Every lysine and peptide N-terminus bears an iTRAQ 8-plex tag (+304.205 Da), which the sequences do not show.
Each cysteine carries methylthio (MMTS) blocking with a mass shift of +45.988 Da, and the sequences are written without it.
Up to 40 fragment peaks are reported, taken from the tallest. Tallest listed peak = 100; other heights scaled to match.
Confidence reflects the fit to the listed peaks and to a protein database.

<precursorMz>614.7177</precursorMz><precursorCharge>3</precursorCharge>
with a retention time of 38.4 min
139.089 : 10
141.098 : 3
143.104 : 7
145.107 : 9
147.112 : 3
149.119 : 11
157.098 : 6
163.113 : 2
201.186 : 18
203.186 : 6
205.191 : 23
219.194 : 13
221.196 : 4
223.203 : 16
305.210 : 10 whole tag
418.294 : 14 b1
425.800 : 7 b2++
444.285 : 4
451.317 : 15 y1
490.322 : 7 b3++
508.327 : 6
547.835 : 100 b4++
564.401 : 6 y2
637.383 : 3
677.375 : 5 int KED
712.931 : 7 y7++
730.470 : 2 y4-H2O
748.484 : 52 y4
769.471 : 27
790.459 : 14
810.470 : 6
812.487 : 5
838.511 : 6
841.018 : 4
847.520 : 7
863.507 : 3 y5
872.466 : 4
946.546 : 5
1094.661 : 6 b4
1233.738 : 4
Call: IKEDPSLK
Confidence: 99%
Calculated monoisotopic mass: 1841.1390 Da; Mass error: -4.2 ppm; Intensity explained: 51%; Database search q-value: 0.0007; Precursor neutral mass: 1841.131 Da

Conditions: Organisms in this study: Lupinus albus and Lupinus mutabilis. Axes ground in liquid nitrogen, Tris buffer extraction, TCA/acetone precipitation, FASP digestion, iTRAQ 8plex labelling, pooled, high-pH reversed-phase fractionation (25 fractions), LC-MS/MS on Q Exactive. Proteins were proteolysed with trypsin. Acquisition instrument: Q Exactive.